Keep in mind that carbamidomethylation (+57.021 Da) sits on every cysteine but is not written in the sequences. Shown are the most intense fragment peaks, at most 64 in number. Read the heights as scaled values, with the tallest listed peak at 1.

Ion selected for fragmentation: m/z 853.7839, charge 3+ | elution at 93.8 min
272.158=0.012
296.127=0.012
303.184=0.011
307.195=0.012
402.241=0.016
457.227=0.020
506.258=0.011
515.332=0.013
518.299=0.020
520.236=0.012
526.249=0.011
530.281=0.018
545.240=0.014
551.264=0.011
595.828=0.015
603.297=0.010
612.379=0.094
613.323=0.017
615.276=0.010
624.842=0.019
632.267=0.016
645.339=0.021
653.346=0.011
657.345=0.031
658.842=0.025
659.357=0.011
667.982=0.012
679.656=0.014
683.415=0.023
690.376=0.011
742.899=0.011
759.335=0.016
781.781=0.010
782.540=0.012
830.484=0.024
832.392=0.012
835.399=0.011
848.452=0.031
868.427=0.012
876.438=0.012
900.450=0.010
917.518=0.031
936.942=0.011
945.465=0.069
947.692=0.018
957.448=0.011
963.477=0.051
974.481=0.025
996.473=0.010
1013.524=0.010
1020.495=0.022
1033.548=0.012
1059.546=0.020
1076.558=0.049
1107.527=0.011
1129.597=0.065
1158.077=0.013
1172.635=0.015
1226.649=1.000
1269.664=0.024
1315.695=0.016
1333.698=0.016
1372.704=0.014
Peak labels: 402.241 -> y3; 515.332 -> y4; 612.379 -> y5; 683.415 -> y6; 830.484 -> y7; 917.518 -> y8; 1129.597 -> y10; 1226.649 -> y11; 657.345 -> y12++; 518.299 -> b5; 690.376 -> b7; 876.438 -> b9; 963.477 -> b10; 1076.558 -> b11; 1333.698 -> b14; 1158.077 -> y23-H2O++; 945.465 -> b10-H2O; 1315.695 -> b14-H2O; 848.452 -> a9; 272.158 -> internal-ASL; 615.276 -> internal-PPDSFA
Proposed sequence: LLSGFTADASLLGSPPDSFAPLVQR (prob. 0.99)
Modifications: none | Formula: C116H183N29O36 | Calculated monoisotopic mass: 2558.3381 Da | Error: -3.2 ppm | Bonds covered: 14 of 24 | Source protein: Alpha-2-macroglobulin-P-like (LOC113048754, A0A6P6K2G3) | Residues: 1338-1362

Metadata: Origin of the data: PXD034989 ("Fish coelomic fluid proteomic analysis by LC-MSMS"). Proteolysis: trypsin. Acquisition was done on timsTOF Pro.